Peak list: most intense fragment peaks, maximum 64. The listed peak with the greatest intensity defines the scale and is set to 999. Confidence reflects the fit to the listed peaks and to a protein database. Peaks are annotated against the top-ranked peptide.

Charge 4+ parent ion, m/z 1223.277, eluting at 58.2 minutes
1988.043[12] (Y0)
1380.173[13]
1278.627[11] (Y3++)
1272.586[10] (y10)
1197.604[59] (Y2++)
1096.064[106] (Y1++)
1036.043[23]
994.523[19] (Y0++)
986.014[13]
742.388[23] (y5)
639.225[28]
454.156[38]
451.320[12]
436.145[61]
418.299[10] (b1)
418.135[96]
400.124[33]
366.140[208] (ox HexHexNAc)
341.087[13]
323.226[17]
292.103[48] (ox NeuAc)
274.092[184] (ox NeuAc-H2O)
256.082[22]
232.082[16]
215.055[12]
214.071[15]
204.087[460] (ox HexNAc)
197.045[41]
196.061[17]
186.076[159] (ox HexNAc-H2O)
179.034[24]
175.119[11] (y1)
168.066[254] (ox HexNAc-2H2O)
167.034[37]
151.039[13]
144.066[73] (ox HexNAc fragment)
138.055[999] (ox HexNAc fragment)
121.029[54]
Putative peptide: [TMTpro]-LAN[Glycan:HexNAc6Hex5NeuAc3]LTQGEDQYYLR
Assignment confidence: fairly high
Theoretical neutral mass: 4889.0602 Da; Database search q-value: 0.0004; Organism: Homo sapiens; Precursor neutral mass: 4889.079 Da

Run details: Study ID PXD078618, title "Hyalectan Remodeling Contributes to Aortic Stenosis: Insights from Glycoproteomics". The analysed material came from Homo sapiens. Experimental condition: material: aortic valve leaflet; extract: guanidine HCl extract, glycopeptide enriched (HILIC-Z); multiplexed groups: control valve, noncalcified and calcified regions of diseased valve, pooled reference. Enzymatic digestion was performed using trypsin. Mass spectrometer: Orbitrap Ascend. Fragmentation method: HCD.